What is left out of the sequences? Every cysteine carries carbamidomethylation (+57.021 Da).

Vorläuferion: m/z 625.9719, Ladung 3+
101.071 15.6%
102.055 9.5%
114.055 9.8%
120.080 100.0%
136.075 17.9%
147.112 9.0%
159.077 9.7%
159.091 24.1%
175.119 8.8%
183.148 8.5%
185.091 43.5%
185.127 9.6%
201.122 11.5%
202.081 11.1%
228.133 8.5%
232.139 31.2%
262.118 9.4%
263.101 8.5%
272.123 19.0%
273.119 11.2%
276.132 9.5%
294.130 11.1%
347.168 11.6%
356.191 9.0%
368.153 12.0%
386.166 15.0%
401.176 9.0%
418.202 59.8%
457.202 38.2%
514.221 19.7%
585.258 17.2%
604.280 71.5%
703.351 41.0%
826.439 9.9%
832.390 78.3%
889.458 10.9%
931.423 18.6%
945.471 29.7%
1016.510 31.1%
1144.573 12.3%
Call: (+42.01)-AASNAGAFQAIEVWGEGR, very strong
Mods: acetylation on the N-terminus
Formula: C82H122N24O27
Calculated mass: 1874.8911 Da
Mass error: +1.5 ppm
Explained intensity: 88%
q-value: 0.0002
Species: Marchantia polymorpha
Order not shown by the fragments: G15-E16
Peak assignments:
101.07: Q immonium
102.06: E immonium
114.06: b1
120.08: F immonium
159.08: int(AS)
159.09: W immonium
175.12: y1
185.09: b2
185.13: int(AI)
202.08: int(SN)
232.14: y2
272.12: b3
273.12: int(ASN)
276.13: int(FQ)
294.13: y5-NH3++
347.17: int(AFQ)
368.15: b4-H2O
386.17: b4
401.18: y4-NH3
418.20: y4
457.20: b5
514.22: b6
585.26: b7
604.28: y5
703.35: y6
832.39: y7
931.42: b10
945.47: y8
1016.51: y9
1144.57: y10

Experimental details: Origin (species): Marchantia polymorpha. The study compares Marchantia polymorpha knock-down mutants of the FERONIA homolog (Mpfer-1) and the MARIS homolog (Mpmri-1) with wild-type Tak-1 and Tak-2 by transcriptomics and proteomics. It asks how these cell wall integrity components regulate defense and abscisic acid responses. Sample details: run type: fraction series; material: thallus with rhizoids; pooled conditions: Tak-1, Tak-2, Mpfer-1, Mpmri-1; extract: strong cation exchange fractionation; fraction: SCX fraction 5. The enzyme used for digestion was trypsin. Instrument: Q Exactive Plus; fragmentation: HCD.